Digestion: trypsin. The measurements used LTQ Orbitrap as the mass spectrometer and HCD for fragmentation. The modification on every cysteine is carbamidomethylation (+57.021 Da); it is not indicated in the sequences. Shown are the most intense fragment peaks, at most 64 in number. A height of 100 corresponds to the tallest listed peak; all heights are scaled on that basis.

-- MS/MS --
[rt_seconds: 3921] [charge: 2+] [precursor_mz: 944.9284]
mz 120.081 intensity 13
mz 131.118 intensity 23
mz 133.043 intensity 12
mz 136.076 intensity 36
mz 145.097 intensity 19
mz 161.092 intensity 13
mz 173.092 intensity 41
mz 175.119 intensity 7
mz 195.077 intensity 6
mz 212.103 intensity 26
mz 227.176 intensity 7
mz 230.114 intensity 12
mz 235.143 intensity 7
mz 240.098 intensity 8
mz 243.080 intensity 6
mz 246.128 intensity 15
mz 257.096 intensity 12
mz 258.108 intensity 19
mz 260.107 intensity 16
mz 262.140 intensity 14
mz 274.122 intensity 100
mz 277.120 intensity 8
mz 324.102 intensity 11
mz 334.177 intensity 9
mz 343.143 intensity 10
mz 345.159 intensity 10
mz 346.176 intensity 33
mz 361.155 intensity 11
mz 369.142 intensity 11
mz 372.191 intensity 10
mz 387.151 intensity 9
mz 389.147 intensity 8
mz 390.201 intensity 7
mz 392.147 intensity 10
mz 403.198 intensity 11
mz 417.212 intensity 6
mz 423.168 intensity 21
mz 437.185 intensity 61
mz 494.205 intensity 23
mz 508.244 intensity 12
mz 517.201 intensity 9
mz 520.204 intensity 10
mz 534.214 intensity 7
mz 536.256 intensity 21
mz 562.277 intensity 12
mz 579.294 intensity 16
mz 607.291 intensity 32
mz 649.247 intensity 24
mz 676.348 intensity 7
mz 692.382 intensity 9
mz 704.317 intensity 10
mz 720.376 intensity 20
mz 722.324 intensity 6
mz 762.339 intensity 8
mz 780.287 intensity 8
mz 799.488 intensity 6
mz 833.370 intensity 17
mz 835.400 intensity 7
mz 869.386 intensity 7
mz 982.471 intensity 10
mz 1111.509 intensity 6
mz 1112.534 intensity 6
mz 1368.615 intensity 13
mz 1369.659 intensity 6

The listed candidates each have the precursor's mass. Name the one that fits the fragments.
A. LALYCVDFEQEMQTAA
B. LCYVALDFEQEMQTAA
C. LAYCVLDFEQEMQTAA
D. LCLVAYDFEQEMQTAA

B - LCYVALDFEQEMQTAA. Number of matched b and y ions: 8 for A, 12 for B, 9 for C and 9 for D.

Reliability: 99%
Peak labels: imm F (120.081); imm C(cam) (133.043); imm Y (136.076); y2 (161.092); a2 (246.128); y3 (262.140); b2 (274.122); int. YVA (334.177); int. MQT-H2O (343.143); int. MQT (361.155); int. EQE-H2O (369.142); y4-H2O (372.191); int. EQE (387.151); int. QEM (389.147); y4 (390.201); int. DFE (392.147); int. CYV (423.168); b3 (437.185); int. CYVA (494.205); int. DFEQ (520.204); b4 (536.256); a5 (579.294); b5 (607.291); a6 (692.382); b6 (720.376); b7 (835.400); b8 (982.471); b9 (1111.509); b11 (1368.615)